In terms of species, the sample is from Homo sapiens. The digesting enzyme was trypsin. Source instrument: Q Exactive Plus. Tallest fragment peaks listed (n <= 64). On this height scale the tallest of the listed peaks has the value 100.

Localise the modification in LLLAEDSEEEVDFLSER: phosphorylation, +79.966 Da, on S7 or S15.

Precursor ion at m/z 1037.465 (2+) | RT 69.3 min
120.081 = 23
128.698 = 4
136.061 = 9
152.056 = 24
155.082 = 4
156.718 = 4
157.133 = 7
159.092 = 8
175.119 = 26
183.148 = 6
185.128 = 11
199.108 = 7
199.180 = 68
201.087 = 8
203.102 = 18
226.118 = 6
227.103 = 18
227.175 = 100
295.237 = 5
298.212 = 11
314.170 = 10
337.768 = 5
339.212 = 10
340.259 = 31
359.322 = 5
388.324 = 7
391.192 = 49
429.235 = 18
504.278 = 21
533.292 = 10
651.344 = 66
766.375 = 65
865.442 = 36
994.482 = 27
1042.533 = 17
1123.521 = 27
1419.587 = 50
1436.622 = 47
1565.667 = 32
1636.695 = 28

S7 fits y3 at 391.192, y5 at 651.344 and y6 at 766.375; the alternative, S15, fails to. The residue carrying it is S7: LLLAEDS[+79.9663]EEEVDFLSER.

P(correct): 99%
Matched peaks: {"y1": 175.119, "y3": 391.192, "y4": 504.278, "y5": 651.344, "y6": 766.375, "y7": 865.442, "y8": 994.482, "y9": 1123.521, "b2": 227.175, "b3": 340.259, "y12-H3PO4": 1436.622, "y13-H3PO4": 1565.667, "y14-H3PO4": 1636.695, "a2": 199.180, "int LA-CO": 157.133, "int LA": 185.128, "int AE": 201.087, "int LLA": 298.212, "int LAE": 314.170, "imm. F": 120.081}